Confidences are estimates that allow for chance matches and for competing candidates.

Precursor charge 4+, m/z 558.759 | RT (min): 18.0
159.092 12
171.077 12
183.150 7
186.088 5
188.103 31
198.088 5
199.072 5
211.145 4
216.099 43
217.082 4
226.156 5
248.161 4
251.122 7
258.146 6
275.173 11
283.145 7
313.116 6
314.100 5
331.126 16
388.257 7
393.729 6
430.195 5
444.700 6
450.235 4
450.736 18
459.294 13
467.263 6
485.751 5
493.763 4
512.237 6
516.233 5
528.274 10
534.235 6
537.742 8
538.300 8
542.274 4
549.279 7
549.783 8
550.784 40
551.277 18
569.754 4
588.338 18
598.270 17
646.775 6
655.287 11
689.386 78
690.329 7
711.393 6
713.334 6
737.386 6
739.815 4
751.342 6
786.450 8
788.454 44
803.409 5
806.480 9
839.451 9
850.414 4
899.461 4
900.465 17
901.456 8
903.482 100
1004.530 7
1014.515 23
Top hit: PKPIEGDWNGAGC(cam)HTNYSTK [good, 90%]
Molecular formula: C96H142N28O32S; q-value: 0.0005; Measured neutral mass: 2231.007 Da; Specificity: one end was not made by the enzyme
Fragment annotation: {"598.27": "y11^2", "159.09": "immonium W", "655.29": "y12^2", "646.78": "y12-NH3^2", "751.34": "b14-H2O^2", "737.39": "b7", "534.24": "y9^2", "226.16": "b2", "248.16": "y2", "569.75": "y10^2", "850.41": "y7", "739.82": "y13-NH3^2"}

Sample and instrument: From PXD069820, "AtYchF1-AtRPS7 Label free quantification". Species of origin: Arabidopsis thaliana. Conditions of this sample: material: whole seedlings; time: 11 days old. Proteins were subjected to digestion with trypsin. Data were collected with HCD fragmentation on Orbitrap Fusion Lumos.